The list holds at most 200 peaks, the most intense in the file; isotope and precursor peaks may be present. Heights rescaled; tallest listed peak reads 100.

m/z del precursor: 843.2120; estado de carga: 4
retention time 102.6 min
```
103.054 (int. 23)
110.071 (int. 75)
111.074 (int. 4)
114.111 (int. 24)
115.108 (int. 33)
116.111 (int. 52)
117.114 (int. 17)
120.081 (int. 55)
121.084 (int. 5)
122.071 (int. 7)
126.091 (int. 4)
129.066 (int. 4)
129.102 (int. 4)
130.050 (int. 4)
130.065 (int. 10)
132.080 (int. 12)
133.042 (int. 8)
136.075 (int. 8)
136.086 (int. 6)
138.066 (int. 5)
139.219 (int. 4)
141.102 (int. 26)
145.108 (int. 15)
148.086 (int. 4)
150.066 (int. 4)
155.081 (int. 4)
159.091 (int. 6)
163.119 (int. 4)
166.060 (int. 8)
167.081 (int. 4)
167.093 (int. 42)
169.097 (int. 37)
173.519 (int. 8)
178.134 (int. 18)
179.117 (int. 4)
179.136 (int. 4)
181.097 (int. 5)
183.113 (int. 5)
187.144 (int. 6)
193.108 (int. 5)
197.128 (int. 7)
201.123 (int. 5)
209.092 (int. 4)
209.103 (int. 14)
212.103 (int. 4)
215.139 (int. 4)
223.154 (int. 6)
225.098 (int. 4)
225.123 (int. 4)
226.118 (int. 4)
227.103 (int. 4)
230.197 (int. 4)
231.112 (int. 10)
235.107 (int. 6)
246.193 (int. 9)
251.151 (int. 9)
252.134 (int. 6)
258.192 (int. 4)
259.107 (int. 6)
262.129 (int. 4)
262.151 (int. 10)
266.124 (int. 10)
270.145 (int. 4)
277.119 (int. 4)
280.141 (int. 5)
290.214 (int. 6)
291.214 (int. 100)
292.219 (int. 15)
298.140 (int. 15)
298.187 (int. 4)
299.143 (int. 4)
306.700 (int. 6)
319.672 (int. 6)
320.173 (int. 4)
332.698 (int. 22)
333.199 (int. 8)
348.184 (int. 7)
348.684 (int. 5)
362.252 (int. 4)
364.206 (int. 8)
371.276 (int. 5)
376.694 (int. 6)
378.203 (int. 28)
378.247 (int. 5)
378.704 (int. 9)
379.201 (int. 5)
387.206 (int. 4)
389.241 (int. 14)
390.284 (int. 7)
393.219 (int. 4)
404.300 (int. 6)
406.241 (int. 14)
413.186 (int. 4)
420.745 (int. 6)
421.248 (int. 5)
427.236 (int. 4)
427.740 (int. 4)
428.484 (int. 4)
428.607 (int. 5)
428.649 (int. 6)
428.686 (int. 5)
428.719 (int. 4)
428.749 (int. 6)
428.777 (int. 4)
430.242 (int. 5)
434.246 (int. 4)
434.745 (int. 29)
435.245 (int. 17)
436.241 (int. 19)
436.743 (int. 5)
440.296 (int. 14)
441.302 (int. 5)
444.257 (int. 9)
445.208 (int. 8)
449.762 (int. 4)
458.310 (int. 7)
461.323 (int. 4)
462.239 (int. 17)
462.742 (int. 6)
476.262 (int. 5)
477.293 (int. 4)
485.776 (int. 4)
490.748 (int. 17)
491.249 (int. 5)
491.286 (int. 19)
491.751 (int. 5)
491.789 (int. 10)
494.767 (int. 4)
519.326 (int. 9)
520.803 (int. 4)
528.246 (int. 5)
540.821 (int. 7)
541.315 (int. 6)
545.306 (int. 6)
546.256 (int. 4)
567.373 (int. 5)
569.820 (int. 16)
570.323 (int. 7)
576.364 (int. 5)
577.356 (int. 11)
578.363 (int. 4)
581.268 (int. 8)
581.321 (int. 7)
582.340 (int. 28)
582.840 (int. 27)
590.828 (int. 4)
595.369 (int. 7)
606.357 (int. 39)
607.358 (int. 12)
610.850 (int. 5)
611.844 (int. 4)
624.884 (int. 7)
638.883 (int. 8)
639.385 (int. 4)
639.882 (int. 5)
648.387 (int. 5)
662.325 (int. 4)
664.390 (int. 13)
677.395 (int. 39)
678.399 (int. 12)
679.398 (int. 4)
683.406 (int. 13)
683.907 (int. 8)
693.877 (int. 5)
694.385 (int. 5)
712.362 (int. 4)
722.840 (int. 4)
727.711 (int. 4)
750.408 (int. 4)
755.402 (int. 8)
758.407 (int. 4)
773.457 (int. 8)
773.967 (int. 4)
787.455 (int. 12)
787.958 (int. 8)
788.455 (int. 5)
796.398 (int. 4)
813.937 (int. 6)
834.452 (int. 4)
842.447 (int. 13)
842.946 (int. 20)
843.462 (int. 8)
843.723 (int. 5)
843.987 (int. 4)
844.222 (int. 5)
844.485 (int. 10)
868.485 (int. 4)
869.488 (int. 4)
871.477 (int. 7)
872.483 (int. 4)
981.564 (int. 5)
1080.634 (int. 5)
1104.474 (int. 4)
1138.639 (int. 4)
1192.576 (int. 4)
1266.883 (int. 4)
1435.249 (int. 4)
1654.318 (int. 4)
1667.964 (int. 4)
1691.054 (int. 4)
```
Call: (+144.10)-LLSHC(+57.02)LLVTLAAHLPAEFTPAVH(+57.02)ASLDK(+144.10) (90%)
Molecular formula: C148[13C]6H249N39[15N]2O41S
Monoisotopic mass: 3368.8522 Da
Bonds covered: 19 of 27
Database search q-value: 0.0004
From protein: Hemoglobin subunit alpha (HBA1, P69905)
Residues the ladder does not order: T9-A11, A12-H13, L14-E17, F18-T19, P20-A21
Annotation: 291.214: y1, 406.241: y2, 519.326: y3, 606.357: y4, 677.395: y5, 871.477: y6, 436.241: y6²⁺, 485.776: y7²⁺, 1138.639: y9, 569.820: y9²⁺, 693.877: y11²⁺, 258.192: b1, 371.276: b2, 458.310: b3, 595.369: b4, 298.187: b4²⁺, 755.402: b5, 378.203: b5²⁺, 868.485: b6, 434.745: b6²⁺, 981.564: b7, 491.286: b7²⁺, 1080.634: b8, 540.821: b8²⁺, 683.406: b11²⁺, 787.455: b13²⁺, 427.236: y6-H2O²⁺, 440.296: b3-H2O, 577.356: b4-H2O, 582.340: b9-H2O²⁺, 638.883: b10-H2O²⁺, 230.197: a1, 567.373: a4, 141.102: int. PA-CO, 169.097: int. PA, 183.113: int. LS-H2O, 187.144: int. TL-CO, 197.128: int. TL-H2O, 201.123: int. LS, 209.103: int. AH, 215.139: int. TL, 223.154: int. HL-CO, 225.098: int. SH, 251.151: int. HL, 252.134: int. TPA-H2O, 259.107: int. EF-H2O, 266.124: int. H(+57.02)A, 270.145: int. TPA, 277.119: int. EF, 280.141: int. AAH, 298.140: int. PAE, 387.206: int. C(+57.02)LL, 445.208: int. PAEF, 546.256: int. PAEFT, 110.071: imm H, 120.081: imm F, 133.042: imm C(cam), 145.108: whole tag, 114.111: reporter ion, 115.108: reporter ion, 116.111: reporter ion, 117.114: reporter ion, 111.074: imm H+i, 121.084: imm F+i, 292.219: y1+i, 299.143: int. PAE+i, 378.704: b5²⁺+i, 435.245: b6²⁺+i, 436.743: y6²⁺+i, 441.302: b3-H2O+i, 491.789: b7²⁺+i, 570.323: y9²⁺+i, 578.363: b4-H2O+i, 582.840: b9-H2O²⁺+i, 607.358: y4+i, 639.385: b10-H2O²⁺+i, 639.882: b10-H2O²⁺+2i, 678.399: y5+i, 679.398: y5+2i, 683.907: b11²⁺+i, 787.958: b13²⁺+i, 788.455: b13²⁺+2i, 869.488: b6+i, 872.483: y6+i

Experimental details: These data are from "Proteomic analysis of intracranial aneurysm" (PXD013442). The origin of the sample is Homo sapiens. The study examines the proteomic basis of intracranial aneurysm formation, rupture and subsequent cerebral vasospasm. Pooled brain vessel tissue and serum from three patient subgroups with intracranial aneurysm and a control group without cerebrovascular disorder were compared by iTRAQ labelling, with each run holding all four groups. Recorded for this sample: material: brain vessel tissue; groups in itraq mix: control and three intracranial aneurysm subgroups (pooled). Peptides were generated by digestion with trypsin. Instrument used: LTQ Orbitrap. Fragmentation used: HCD.